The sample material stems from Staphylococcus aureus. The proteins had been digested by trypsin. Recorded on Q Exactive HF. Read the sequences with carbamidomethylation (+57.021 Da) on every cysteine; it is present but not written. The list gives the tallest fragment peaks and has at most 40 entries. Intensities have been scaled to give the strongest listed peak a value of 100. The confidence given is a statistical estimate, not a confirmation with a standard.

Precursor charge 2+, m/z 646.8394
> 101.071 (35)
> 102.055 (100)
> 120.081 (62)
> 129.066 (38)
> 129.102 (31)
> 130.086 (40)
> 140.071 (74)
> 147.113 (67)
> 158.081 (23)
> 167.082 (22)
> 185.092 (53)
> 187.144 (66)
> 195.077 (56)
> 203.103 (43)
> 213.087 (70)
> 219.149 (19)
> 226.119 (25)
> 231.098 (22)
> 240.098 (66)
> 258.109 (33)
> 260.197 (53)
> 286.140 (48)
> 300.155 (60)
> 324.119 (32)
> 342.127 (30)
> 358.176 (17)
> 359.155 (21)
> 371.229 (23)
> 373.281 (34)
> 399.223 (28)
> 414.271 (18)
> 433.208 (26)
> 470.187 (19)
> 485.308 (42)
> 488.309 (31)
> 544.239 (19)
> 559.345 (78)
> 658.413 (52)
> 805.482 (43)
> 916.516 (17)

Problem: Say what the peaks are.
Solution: Imm-Q (101.07), a1 (102.06), Imm-F (120.08), y1-H2O (129.10), y1-NH3 (130.09), y1 (147.11), a2 (203.10), b2-H2O (213.09), b2 (231.10), internal-EQ-H2O (240.10), internal-EQ (258.11), y2 (260.20), internal-VAD (286.14), internal-ADL (300.16), b3-H2O (342.13), internal-TEQ (359.16), y3 (373.28), internal-VADL (399.22), internal-FVAD (433.21), b4-H2O (470.19), y4 (488.31), y5 (559.35), y6 (658.41), y7 (805.48), y8-NH3 (916.52)

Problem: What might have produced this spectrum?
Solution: ETEQFVADLIK [0.99]

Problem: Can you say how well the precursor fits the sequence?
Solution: Expected m/z 646.8403; deviation -1.3 ppm.